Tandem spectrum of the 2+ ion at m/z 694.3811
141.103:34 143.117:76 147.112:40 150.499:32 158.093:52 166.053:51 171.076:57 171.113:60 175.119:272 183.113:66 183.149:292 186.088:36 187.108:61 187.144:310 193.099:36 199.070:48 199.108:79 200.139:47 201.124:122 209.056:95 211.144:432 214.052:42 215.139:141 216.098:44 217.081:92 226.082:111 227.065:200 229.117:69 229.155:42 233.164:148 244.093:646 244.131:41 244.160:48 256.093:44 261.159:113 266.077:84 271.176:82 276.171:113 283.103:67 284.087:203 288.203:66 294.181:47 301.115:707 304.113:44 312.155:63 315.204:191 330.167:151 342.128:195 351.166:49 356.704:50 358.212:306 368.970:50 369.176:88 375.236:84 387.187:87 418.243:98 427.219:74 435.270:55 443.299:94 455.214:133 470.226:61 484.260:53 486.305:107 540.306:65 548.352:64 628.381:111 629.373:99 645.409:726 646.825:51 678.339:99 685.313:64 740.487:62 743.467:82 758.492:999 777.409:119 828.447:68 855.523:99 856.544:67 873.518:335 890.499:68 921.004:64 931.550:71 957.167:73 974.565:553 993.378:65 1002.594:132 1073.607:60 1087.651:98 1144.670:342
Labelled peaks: internal GL-CO at 143.12; y1-NH3 at 158.09; internal GL at 171.11; y1 at 175.12; internal IP-CO at 183.15; internal QG at 186.09; internal LT-CO at 187.14; internal TD-H2O at 199.07; internal DI-CO at 201.12; internal IP at 211.14; internal LT at 215.14; a2 at 216.10; internal TD at 217.08; b2-H2O at 226.08; b2-NH3 at 227.07; internal DI at 229.12; internal LF-CO at 233.16; b2 at 244.09; internal LF at 261.16; y2-NH3 at 271.18; b3-H2O at 283.10; b3-NH3 at 284.09; y2 at 288.20; b3 at 301.12; internal LTD-H2O at 312.16; internal LTD at 330.17; internal PLF at 358.21; internal GLTD at 387.19; y3-NH3 at 418.24; internal TDIP at 427.22; y3 at 435.27; y4 at 548.35; y5-NH3 at 628.38; y5 at 645.41; y6 at 758.49; y7 at 873.52; y8 at 974.57; y9 at 1087.65; y10 at 1144.67
Sequence: DQGLTDIPLFLR [high, 99%]
Mods: none | Molecular formula: C63H102N16O19 | Calculated mass: 1386.7507 Da | Matched intensity: 70% | Cleavages seen: 10 of 11 | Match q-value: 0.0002 | Organism: Madurella mycetomatis | Observed mass: 1386.748 Da | Peptide ends: one end was not made by the enzyme | Order not shown by the fragments: D1-Q2

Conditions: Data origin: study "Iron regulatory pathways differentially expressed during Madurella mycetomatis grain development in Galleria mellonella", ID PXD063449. The sample comes from Madurella mycetomatis. Sample details: strain: MM55; material: mycelia; treatment: iron limitation; time: 7 days; medium: iron-deplete yeast nitrogen base with glucose and glutamine, pH 6.5; extract: SDS lysate, FASP tryptic digest. Proteins were cut into peptides with trypsin. Acquired on Q Exactive with HCD.